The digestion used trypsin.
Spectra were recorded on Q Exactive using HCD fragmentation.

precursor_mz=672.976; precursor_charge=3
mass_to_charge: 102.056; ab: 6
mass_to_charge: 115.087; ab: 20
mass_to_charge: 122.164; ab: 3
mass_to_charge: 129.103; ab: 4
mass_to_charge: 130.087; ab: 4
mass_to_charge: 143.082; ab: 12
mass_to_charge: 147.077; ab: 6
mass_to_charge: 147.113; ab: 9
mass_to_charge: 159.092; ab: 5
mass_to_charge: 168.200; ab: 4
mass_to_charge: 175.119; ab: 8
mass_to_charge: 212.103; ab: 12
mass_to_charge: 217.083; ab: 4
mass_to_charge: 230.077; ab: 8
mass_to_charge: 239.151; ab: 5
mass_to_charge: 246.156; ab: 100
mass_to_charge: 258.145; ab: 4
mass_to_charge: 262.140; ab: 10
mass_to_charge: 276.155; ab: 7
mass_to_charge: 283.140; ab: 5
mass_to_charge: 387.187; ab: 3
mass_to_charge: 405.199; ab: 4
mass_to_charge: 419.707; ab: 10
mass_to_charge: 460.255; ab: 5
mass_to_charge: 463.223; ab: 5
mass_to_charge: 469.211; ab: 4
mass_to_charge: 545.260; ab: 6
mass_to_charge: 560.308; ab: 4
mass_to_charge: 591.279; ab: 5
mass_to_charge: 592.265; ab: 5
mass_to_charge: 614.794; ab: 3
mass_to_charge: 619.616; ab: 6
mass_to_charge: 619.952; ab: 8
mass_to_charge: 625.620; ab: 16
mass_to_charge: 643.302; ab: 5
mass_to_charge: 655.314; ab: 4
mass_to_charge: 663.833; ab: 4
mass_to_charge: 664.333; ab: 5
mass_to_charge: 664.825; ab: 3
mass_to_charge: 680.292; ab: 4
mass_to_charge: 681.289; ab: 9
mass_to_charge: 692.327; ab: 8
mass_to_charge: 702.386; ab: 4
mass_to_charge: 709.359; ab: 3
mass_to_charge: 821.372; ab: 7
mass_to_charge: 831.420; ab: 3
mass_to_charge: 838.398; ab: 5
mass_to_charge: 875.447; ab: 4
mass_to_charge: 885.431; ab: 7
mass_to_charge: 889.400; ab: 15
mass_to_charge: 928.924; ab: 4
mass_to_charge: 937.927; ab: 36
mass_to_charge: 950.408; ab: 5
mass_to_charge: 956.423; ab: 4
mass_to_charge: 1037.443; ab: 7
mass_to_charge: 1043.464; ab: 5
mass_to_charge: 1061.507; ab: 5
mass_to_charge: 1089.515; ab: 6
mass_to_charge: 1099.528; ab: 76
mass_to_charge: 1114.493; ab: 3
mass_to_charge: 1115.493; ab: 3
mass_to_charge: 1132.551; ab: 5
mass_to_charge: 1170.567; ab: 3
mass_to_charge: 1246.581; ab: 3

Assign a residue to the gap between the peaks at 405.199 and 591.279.
They sit 186.080 apart, and that matches tryptophan (W) (residue mass 186.079).

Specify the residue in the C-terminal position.
Lysine (K).

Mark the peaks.
y1 +K: 147.11
y2 +E: 276.16
y3 +E: 405.20
y4 +W: 591.28
y5 +T: 692.33
y6 +E: 821.37
y7 +E: 950.41
y8 +S: 1037.44
y14^2: 889.40
y15^2 +P: 937.93
y15^3: 625.62
b2 +AA: 143.08
y1-H2O: 129.10
y1-NH3: 130.09
y2-H2O: 258.15
y3-H2O: 387.19
y15-H2O^2: 928.92
a2: 115.09
immonium E: 102.06
immonium W: 159.09

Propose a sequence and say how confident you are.
  AAPTRPQEESEETWEEK, probability 99%